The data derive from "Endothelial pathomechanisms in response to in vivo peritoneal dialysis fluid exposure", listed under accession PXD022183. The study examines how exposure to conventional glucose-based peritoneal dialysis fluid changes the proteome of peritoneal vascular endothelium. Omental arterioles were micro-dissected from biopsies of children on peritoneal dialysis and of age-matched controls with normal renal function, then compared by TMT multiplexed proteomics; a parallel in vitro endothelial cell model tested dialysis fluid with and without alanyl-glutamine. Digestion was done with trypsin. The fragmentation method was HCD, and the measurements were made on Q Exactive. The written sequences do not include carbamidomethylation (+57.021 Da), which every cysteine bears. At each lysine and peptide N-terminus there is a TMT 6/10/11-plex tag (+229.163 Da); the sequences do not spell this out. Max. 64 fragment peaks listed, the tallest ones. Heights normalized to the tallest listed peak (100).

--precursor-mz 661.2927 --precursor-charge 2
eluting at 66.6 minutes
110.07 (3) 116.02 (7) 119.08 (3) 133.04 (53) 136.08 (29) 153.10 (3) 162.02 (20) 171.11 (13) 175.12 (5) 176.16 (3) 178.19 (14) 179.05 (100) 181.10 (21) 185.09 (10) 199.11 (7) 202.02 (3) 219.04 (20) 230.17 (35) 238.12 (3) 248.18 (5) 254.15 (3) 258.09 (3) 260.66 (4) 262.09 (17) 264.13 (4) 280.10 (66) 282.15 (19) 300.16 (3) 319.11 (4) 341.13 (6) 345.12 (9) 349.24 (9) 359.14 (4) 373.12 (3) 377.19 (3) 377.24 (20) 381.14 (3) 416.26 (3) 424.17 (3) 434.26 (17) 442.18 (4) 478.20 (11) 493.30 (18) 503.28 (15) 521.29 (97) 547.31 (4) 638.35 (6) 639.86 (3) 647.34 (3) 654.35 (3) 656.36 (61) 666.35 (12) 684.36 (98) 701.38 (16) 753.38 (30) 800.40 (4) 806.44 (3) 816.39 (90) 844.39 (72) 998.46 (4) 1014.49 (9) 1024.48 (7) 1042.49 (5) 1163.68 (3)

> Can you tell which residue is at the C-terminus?
Cysteine, written C.

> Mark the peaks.
ion	m/z
imm(C(cam))	133.04
imm(Y)	136.08
internal PT-CO	171.11
y1	179.05
internal PT-H2O	181.10
internal PT	199.11
intact tag	230.17
internal CP	258.09
y2-H2O	262.09
y2	280.10
internal PTT-H2O	282.15
internal PTT	300.16
internal CPT-H2O	341.13
a1	349.24
internal CPT	359.14
b1	377.24
y3	381.14
b2	434.26
y4	478.20
a3	493.30
b3-H2O	503.28
b3	521.29
a4	656.36
b4-H2O	666.35
b4	684.36
a5	816.39
b5	844.39
a7	1014.49
b7-H2O	1024.48
b7	1042.49

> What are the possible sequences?
FGSYCPTTC
How sure: confident
Next best: -

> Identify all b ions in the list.
b1, b2, b3, b4, b5 and b7.